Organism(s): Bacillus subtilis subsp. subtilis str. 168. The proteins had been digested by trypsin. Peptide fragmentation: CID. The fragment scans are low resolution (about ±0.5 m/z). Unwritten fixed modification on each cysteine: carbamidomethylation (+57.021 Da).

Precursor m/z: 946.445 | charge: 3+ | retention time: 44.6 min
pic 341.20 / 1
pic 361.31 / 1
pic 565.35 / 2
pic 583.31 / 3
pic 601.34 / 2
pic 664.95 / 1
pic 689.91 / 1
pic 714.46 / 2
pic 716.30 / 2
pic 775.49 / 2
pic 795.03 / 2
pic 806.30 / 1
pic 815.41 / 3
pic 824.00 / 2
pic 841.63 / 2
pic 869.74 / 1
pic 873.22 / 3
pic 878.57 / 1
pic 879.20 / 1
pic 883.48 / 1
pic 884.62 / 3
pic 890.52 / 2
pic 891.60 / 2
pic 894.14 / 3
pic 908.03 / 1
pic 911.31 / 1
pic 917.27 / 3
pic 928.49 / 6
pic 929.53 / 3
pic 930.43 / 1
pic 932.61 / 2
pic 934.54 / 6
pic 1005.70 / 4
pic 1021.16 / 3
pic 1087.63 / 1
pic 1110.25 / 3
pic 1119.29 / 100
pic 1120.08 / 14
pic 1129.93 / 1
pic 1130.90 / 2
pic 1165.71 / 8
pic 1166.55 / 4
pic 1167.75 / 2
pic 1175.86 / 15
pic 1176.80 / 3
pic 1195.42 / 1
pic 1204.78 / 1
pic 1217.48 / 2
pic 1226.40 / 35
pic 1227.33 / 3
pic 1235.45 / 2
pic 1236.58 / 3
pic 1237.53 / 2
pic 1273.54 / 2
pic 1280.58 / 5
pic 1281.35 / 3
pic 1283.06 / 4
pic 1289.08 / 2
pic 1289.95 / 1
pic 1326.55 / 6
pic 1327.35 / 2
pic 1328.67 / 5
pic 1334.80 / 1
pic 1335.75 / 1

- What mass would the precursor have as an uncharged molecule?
  Computed: 2836.313 Da. Method: (m/z − 1.00728) × 3.

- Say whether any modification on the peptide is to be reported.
  No modification to report.

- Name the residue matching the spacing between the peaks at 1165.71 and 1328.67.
  The distance between the peaks is 162.96, which fits the residue mass of tyrosine (Y), 163.06.

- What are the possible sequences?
  GESITIPVAHGEGNFYCDDETLATLK, 99%

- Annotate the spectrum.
  - b6, 601.34
- y24(3+), 884.62
- y18(2+), 1021.16
- y20-H2O(2+), 1110.25
- y20(2+), 1119.29
- y10, 1165.71
- y10 iso1, 1166.55
- y21(2+), 1175.86
- y22(2+), 1226.40
- y23(2+), 1283.06
- y24(2+), 1326.55
- y11, 1328.67

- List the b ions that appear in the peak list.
  b6.

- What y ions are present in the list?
  y10, y11, y18, y20, y21, y22, y23 and y24.

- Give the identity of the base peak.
  m/z: 1119.29 | Ion: y20(2+) | Description: the last 20 residues (PVAHGEGNFYCDDETLATLK), charge 2+